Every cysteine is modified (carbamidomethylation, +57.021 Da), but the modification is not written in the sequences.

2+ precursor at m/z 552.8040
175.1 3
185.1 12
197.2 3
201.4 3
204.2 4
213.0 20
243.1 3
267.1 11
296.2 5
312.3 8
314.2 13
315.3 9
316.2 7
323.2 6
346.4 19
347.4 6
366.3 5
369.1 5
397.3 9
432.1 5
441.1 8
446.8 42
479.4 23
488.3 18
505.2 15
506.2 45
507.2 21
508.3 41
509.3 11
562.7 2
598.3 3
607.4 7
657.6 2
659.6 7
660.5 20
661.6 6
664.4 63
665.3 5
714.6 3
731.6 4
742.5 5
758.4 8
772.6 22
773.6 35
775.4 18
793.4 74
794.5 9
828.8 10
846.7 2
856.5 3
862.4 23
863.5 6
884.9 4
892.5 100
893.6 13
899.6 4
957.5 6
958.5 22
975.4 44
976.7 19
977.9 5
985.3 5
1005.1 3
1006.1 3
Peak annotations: 892.5 y8, 793.4 y7, 664.4 y6, 446.8 y8++, 508.3 y4, 958.5 b9, 775.4 y7-H2O, 893.6 y8 isotope, 185.1 a2, 509.3 y4 isotope, 794.5 y7 isotope, 397.3 y7++, 312.3 b3, 607.4 y5, 665.3 y6 isotope
Interpretation: VLVEGVN(deam)M(ox)VK
Est. probability: 85%
Alternative assignments: anything else, probability 15%
Modified residues: deamidation on N7 and oxidation on M8; Chemical formula: C48H85N11O16S; Precursor mass error: +3.4 ppm; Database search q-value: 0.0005; Source protein: Large ribosomal subunit protein uL24 (rplX, P0CI78); Location: 33-42; Order not fixed by the main ion series: V1-L2, N7-V9

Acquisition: Species sampled: Bacillus subtilis subsp. subtilis str. 168. Sample conditions: strain: 168; material: cells; medium: LB; extract: anti-FLAG affinity pull-down, in-gel tryptic digest. The proteins were cleaved with trypsin. The instrument was Q Exactive Plus. The fragment scans are low resolution (about ±0.5 m/z).